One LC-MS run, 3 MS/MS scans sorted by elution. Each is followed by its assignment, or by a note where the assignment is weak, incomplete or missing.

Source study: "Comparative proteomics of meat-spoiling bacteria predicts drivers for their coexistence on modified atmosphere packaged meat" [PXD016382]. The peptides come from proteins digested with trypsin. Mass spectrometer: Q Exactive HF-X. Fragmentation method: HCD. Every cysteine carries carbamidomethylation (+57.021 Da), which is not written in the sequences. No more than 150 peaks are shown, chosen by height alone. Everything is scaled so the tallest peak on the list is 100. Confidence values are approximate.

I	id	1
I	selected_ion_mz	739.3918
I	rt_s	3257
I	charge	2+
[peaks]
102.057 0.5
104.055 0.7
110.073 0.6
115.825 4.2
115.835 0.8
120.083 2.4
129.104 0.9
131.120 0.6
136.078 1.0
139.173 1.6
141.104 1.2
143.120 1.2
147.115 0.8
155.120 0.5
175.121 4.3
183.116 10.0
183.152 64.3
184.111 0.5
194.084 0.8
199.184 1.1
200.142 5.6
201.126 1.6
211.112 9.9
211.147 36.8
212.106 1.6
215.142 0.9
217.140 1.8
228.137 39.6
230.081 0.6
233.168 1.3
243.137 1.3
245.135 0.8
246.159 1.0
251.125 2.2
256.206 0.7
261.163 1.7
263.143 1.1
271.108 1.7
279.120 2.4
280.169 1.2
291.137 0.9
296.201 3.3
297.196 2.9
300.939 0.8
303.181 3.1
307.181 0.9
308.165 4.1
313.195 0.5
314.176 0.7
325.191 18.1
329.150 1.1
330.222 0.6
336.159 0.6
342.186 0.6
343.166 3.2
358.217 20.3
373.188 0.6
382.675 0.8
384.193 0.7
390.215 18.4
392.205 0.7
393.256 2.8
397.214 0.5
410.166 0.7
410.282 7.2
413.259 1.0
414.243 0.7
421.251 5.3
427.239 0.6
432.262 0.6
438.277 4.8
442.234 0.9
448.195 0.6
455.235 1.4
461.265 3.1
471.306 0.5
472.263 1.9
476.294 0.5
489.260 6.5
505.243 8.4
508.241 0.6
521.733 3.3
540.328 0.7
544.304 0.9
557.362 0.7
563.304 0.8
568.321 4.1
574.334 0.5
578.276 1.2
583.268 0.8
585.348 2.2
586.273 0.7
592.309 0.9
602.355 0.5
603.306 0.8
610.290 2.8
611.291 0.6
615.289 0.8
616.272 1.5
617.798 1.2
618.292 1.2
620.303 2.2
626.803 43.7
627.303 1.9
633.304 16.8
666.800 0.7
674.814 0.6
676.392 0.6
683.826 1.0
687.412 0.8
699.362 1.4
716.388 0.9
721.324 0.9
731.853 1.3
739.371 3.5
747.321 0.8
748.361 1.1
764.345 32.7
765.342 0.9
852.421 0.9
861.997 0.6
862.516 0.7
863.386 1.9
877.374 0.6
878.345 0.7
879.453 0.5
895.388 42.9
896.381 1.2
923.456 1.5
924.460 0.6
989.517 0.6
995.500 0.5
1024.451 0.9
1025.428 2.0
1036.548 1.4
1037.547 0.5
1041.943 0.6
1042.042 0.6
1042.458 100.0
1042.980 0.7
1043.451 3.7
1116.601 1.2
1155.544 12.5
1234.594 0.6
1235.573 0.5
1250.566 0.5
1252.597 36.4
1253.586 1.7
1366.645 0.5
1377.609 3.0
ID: INDVLALEPEIHD
Assignment confidence: weak, 45%
Neutral mass: 1476.769 Da
Interpreted peaks: 228.137 (b2) | 211.112 (b2-NH3) | 200.142 (a2) | 343.166 (b3) | 610.290 (y5) | 271.108 (y2) | 923.456 (y8) | 1036.548 (y9) | 442.234 (b4) | 852.421 (y7) | 721.324 (y6-H2O) | 414.243 (a4) | 384.193 (y3) | 110.073 (imm(H)) | 924.460 (y8 isotope) | 611.291 (y5 isotope) | 1037.547 (y9 isotope) | 102.057 (imm(E))

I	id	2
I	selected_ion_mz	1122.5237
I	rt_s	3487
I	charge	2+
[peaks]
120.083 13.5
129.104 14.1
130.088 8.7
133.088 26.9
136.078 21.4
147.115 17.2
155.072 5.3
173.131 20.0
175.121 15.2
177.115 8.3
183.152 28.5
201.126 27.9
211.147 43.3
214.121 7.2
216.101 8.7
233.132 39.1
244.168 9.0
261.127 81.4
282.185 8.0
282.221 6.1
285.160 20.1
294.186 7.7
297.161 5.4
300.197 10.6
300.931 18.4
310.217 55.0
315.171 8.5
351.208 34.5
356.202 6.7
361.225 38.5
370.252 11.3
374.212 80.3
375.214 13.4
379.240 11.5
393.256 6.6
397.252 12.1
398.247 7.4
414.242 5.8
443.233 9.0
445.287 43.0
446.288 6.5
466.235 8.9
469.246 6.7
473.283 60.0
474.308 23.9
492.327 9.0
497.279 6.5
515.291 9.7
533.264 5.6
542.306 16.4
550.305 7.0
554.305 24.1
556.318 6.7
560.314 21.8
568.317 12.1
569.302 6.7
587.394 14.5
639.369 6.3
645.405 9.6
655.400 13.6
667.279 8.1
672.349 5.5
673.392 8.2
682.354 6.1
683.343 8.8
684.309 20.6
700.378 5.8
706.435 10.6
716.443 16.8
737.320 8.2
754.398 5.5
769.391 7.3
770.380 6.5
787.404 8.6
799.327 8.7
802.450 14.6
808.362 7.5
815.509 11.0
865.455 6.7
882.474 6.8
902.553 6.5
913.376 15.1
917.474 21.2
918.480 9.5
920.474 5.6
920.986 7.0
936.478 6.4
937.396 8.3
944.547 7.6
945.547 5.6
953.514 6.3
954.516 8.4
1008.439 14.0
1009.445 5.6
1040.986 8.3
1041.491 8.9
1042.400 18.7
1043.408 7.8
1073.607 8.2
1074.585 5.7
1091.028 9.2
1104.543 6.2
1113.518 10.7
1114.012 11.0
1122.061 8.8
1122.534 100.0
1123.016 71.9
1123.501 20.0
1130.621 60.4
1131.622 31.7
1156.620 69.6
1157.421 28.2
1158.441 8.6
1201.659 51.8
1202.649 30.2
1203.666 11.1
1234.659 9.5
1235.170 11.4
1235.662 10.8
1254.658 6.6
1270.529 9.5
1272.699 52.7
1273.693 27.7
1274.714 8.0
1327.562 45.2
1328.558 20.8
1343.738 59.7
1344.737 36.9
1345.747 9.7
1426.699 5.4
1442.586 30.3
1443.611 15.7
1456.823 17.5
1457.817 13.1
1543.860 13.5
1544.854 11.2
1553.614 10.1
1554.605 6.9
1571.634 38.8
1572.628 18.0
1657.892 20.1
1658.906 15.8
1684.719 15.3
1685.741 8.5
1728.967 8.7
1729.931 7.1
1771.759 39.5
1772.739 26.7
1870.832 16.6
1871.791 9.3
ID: YPIVSIEDGLDENDW(diox)DGFK
Assignment confidence: strong, 90%
Modified residues: dioxidation on W15
Protein match: Enolase (eno, A0A1D2K5L8)
Organism: Brochothrix thermosphacta
Neutral mass: 2243.033 Da
Interpreted peaks: 261.127 (b2) | 374.212 (b3) | 473.283 (b4) | 310.217 (PIV internal) | 1327.562 (y11) | 445.287 (a4) | 1771.759 (y15) | 233.132 (a2) | 1571.634 (y13) | 351.208 (y3) | 1442.586 (y12) | 560.314 (b5) | 136.078 (imm(Y)) | 917.474 (b8) | 1328.558 (y11 isotope) | 684.309 (y5) | 1572.628 (y13 isotope) | 147.115 (y1) | 1870.832 (y16) | 542.306 (b5-H2O) | 1684.719 (y14) | 913.376 (y7) | 802.450 (b7) | 129.104 (y1-H2O) | 655.400 (b6-H2O) | 120.083 (imm(F)) | 375.214 (b3 isotope) | 397.252 (PIVS internal) | 1114.012 (precursor-H2O++ isotope) | 1113.518 (precursor-H2O++) | 300.197 (IVS internal) | 1553.614 (y13-H2O) | 645.405 (a6) | 1270.529 (y10) | 918.480 (b8 isotope) | 466.235 (y4) | 1041.491 (y18++ isotope) | 799.327 (y6) | 130.088 (y1-NH3) | 1040.986 (y18++) | 673.392 (b6) | 667.279 (y5-NH3) | 282.185 (IVS-H2O internal) | 294.186 (y2) | 1554.605 (y13-H2O isotope) | 356.202 (b3-H2O) | 446.288 (a4 isotope)

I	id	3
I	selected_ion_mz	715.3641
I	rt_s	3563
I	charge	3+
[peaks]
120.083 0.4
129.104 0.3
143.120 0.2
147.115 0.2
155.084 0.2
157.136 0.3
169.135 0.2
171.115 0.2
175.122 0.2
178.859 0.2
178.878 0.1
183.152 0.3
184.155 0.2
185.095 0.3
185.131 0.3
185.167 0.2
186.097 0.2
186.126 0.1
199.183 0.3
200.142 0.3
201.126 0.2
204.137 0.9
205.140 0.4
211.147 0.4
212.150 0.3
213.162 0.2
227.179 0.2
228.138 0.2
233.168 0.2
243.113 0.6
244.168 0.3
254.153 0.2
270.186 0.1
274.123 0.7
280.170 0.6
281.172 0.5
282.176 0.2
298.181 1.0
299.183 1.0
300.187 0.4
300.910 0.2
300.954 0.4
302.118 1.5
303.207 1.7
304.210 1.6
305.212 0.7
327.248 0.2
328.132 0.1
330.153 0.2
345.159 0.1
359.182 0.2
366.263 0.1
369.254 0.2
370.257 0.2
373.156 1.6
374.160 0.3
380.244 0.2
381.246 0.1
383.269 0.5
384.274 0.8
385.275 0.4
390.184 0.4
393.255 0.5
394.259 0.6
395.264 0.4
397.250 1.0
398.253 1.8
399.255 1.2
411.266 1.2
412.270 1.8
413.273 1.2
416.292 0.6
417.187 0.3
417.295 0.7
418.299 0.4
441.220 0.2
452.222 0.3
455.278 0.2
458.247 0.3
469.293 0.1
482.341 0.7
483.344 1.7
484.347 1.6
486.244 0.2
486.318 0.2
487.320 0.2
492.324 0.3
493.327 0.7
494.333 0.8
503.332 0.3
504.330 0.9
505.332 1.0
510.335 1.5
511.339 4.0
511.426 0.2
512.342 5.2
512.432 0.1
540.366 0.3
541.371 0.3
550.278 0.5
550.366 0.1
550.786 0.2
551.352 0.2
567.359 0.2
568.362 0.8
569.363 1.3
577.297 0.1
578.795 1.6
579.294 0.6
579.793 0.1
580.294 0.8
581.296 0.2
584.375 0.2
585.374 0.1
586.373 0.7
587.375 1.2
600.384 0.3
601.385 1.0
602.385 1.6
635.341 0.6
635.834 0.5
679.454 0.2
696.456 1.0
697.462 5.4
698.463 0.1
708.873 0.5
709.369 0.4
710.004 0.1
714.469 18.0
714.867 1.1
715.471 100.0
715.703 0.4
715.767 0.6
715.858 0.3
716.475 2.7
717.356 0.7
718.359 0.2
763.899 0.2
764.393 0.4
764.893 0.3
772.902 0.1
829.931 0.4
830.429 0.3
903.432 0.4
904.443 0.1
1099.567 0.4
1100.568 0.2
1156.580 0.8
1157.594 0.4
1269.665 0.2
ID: D(-h2o)GFALNQFIGPVWHGAYNR
Assignment confidence: strong, 85%
Modified residues: dehydration on D1
Neutral mass: 2143.070 Da
Interpreted peaks: 373.156 (b4) | 578.795 (y10++) | 302.118 (b3) | 1156.580 (y10) | 580.294 (y5) | 717.356 (y6) | 274.123 (a3) | 635.341 (y11++) | 579.294 (y10++ isotope) | 708.873 (y12++) | 550.278 (y9++) | 903.432 (y7) | 1157.594 (y10 isotope) | 709.369 (y12++ isotope) | 120.083 (imm(F)) | 764.393 (y13-NH3++) | 829.931 (y14++) | 1099.567 (y9) | 452.222 (y7++) | 458.247 (a5) | 764.893 (y13-NH3++ isotope) | 830.429 (y14++ isotope) | 374.160 (b4 isotope) | 486.244 (b5) | 1269.665 (y11) | 359.182 (y6++) | 581.296 (y5 isotope) | 718.359 (y6 isotope) | 1100.568 (y9 isotope) | 175.122 (y1) | 345.159 (a4) | 904.443 (y7 isotope) | 772.902 (y13++) | 579.793 (y10++ 2nd isotope)